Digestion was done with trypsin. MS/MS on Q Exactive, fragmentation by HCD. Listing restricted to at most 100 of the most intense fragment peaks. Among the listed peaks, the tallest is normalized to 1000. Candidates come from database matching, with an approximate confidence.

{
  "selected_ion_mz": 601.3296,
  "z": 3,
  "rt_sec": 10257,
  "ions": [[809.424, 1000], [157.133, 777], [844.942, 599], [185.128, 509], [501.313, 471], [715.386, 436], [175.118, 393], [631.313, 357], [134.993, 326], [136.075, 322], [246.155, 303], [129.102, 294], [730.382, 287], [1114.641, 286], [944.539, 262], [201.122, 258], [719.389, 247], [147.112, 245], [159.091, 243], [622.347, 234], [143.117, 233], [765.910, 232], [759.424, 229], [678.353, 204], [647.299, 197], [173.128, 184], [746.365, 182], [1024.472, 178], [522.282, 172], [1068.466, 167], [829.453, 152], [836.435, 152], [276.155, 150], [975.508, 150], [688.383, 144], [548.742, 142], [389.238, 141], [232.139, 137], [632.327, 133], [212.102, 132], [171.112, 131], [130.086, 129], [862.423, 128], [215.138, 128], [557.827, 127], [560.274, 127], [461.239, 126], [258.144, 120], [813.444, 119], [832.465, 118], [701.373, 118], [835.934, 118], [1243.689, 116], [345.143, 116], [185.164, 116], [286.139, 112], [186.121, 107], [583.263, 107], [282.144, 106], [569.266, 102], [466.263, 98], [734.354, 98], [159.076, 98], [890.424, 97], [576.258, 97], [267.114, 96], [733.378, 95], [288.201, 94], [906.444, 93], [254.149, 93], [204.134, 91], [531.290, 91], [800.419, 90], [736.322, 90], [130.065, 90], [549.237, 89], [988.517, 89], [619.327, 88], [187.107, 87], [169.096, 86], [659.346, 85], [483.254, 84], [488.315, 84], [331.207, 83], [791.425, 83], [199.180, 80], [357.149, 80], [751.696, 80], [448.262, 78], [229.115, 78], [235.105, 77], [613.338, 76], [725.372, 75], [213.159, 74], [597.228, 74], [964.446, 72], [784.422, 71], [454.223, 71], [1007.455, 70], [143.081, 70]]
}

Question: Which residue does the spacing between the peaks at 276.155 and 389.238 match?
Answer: The two peaks differ by 113.083; this matches leucine or isoleucine (L/I), residue mass 113.084.

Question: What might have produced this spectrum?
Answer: IASTWEGIK(cam)AAEVLEK 0.90

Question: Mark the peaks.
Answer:
129.102,y(1)-H2O
130.086,y(1)-NH3
143.081,int(AA)
143.117,int(GI-CO)
147.112,y(1)
157.133,a(2)
159.076,int(AS)
159.091,W immonium
171.112,int(GI)
185.128,b(2)
185.164,int(VL-CO)
186.121,y(3)-H2O++
201.122,int(EV-CO)
213.159,int(VL)
229.115,int(EV)
254.149,b(3)-H2O
258.144,y(2)-H2O
276.155,y(2)
389.238,y(3)
522.282,b(9)++
557.827,y(10)++
613.338,y(11)-H2O++
622.347,y(11)++
688.383,y(6)
715.386,y(12)++
759.424,y(7)
765.910,y(13)++
800.419,y(14)-H2O++
809.424,y(14)++
835.934,y(15)-H2O++
836.435,y(15)-NH3++
844.942,y(15)++
944.539,y(8)
1114.641,y(10)
1243.689,y(11)

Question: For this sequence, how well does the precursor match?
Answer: +2.7 ppm, based on a calculated m/z of 601.3280.

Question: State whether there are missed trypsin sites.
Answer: The peptide contains none.

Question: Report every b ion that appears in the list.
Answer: b2 and b9.